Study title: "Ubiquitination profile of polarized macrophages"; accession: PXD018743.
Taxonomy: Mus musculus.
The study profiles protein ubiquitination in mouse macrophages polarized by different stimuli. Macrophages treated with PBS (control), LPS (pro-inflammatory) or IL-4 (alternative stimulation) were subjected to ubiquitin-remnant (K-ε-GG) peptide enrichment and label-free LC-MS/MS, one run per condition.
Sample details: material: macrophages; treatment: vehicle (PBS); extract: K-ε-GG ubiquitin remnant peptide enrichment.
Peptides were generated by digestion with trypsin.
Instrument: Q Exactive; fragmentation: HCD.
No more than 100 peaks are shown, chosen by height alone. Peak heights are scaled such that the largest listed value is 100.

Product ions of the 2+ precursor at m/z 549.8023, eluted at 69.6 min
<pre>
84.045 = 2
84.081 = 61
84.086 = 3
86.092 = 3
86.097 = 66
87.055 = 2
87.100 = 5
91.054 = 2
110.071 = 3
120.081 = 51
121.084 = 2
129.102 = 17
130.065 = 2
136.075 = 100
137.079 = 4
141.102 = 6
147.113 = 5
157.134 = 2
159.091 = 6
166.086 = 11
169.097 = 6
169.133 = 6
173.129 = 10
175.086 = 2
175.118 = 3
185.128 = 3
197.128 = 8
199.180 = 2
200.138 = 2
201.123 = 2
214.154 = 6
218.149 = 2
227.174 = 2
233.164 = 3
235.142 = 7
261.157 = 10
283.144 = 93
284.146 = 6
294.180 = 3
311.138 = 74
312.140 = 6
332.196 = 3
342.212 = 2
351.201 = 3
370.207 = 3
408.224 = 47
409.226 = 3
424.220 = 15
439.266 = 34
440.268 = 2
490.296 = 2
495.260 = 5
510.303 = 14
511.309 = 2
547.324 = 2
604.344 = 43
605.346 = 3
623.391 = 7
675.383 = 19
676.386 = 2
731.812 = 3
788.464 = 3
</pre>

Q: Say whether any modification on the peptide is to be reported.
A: Yes. Mods: a diglycine remnant of ubiquitin on K7.

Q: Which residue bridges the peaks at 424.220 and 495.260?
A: A difference of 71.040 is observed; it matches alanine (A), residue mass 71.037.

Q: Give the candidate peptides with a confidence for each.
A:
1) YFIAPVK(+114.04)F	almost certain

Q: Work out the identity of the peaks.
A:
mz,ion
136.075,imm. Y
283.144,a2
311.138,b2
86.097,imm. L/I
120.081,imm. F
408.224,y2
604.344,y4
439.266,int PVK(+114.04)
675.383,y5
424.220,b3
510.303,int APVK(+114.04)
166.086,y1
261.157,int FI
197.128,int PV
169.133,int PV-CO
169.097,int AP
141.102,int AP-CO
312.140,b2 13C
284.146,a2 13C
87.100,imm. L/I 13C
495.260,b4
137.079,imm. Y 13C
788.464,y6
605.346,y4 13C
185.128,int IA
233.164,int FI-CO
409.226,y2 13C
332.196,int FIA
676.386,y5 13C
440.268,int PVK(+114.04) 13C
342.212,int VK(+114.04)
157.134,int IA-CO
121.084,imm. F 13C
511.309,int APVK(+114.04) 13C

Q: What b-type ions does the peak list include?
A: b2, b3 and b4.

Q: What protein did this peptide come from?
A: Laminin subunit gamma-1 (Lamc1, P02468), residues 556 to 563.